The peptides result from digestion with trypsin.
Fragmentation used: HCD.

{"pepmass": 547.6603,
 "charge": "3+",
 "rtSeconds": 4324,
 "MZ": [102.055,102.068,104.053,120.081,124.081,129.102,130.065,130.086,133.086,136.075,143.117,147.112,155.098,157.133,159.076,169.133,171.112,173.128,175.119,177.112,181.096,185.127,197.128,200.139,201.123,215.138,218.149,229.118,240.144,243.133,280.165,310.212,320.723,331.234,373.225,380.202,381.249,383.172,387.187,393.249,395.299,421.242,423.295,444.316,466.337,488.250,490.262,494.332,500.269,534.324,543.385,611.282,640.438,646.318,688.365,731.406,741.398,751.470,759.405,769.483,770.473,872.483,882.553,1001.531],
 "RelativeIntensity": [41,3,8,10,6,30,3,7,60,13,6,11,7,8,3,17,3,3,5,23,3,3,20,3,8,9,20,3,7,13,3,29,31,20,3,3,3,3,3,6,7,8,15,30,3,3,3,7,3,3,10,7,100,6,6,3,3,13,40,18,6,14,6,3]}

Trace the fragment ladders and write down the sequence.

The 3+ precursor ion, m/z 547.6603, has neutral mass 1639.959 Da.

Take water plus a proton (19.018) as the start and read the y series from the C-terminus:
y1 147.112: +128.094 = K
y2 218.149: +71.037 = A
y3 331.234: +113.085 = L/I
y4 444.316: +113.082 = L/I
y5 543.385: +99.069 = V
y6 640.438: +97.053 = P
y7 769.483: +129.045 = E
Step from the final y ion to the whole peptide (MH+): 871.48 = a stretch of undetermined residues

The b-ion series, read from the N-terminus, with a start of 1.007 (one proton):
b ion 373.225: +372.218 = a stretch of undetermined residues
b ion 488.250: +115.025 = D
b ion 688.365: +200.115 = a mass that would fit L/I + S, or T + V
b ion 759.405: +71.040 = A
b ion 872.483: +113.078 = L/I
b ion 1001.531: +129.048 = E

These singly charged ions give only part of the sequence: [gap 372.218]D[gap 200.115]ALEPVLLAK. L stands for leucine or isoleucine, which have the same mass.

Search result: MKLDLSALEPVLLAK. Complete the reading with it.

MKL accounts for the 372.218 gap (calc. 372.220).
LS accounts for the 200.115 gap (calc. 200.116).
Peptide mass: 1639.958 Da (calculated).

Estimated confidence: 99%
Assignments: 102.06 (immonium E), 104.05 (immonium M), 129.10 (y1-H2O), 130.09 (y1-NH3), 147.11 (y1), 157.13 (AL-CO internal), 159.08 (SA internal), 169.13 (PV-CO internal), 185.13 (AL internal), 197.13 (PV internal), 200.14 (y2-H2O), 201.12 (y2-NH3), 215.14 (LE-CO internal), 218.15 (y2), 229.12 (LD internal), 243.13 (LE internal), 310.21 (PVL internal), 320.72 (y6++), 331.23 (y3), 373.23 (b3), 380.20 (b7++), 387.19 (DLSA internal), 423.30 (PVLL internal), 444.32 (y4), 488.25 (b4), 494.33 (PVLLA internal), 543.39 (y5), 640.44 (y6), 688.37 (b6), 731.41 (a7), 741.40 (b7-H2O), 751.47 (y7-H2O), 759.41 (b7), 769.48 (y7), 872.48 (b8), 1001.53 (b9)